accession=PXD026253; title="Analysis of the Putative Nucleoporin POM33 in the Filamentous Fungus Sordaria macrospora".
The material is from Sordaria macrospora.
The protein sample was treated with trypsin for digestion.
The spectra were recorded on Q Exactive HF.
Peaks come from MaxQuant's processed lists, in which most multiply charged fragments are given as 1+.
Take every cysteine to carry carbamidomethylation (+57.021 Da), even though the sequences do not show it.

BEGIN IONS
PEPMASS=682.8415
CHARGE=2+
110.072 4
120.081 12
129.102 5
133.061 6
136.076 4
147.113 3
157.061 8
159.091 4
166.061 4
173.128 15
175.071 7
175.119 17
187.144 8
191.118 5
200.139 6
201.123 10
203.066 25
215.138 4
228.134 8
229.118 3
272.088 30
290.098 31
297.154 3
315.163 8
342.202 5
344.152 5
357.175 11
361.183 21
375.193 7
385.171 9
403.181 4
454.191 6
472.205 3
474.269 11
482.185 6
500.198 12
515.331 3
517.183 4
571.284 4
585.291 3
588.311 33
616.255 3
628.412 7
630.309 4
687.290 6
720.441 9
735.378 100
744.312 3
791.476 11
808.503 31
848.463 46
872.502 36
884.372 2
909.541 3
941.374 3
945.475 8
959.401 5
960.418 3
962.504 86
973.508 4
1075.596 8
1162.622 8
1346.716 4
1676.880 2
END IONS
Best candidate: SDSLNLFNLGER
Est. probability: 0.99
Mods: none; Molecular formula: C58H93N17O21; Calculated monoisotopic mass: 1363.6732 Da; Mass error: -3.5 ppm; Intensity explained: 67%; Backbone bonds with an ion: 9 of 11; Source protein: Dolichyl-diphosphooligosaccharide--protein glycosyltransferase subunit WBP1 (SMACR_01348, A0A8S8ZQY6); Observed mass: 1363.668 Da; Order not fixed by the main ion series: S1-D2, G10-E11
Fragment ions: [(120.08, "Imm-F"), (173.13, "int SL-CO"), (175.07, "a2"), (175.12, "y1"), (200.14, "int LN-CO"), (201.12, "int SL"), (203.07, "b2"), (228.13, "int LN"), (272.09, "b3-H2O"), (290.10, "b3"), (361.18, "y3"), (385.17, "b4-H2O"), (403.18, "b4"), (474.27, "y4"), (500.20, "b5-NH3"), (571.28, "y5-NH3"), (588.31, "y5"), (630.31, "b6"), (735.38, "y6"), (848.46, "y7"), (945.48, "y8-NH3"), (962.50, "y8"), (1075.60, "y9"), (1162.62, "y10")]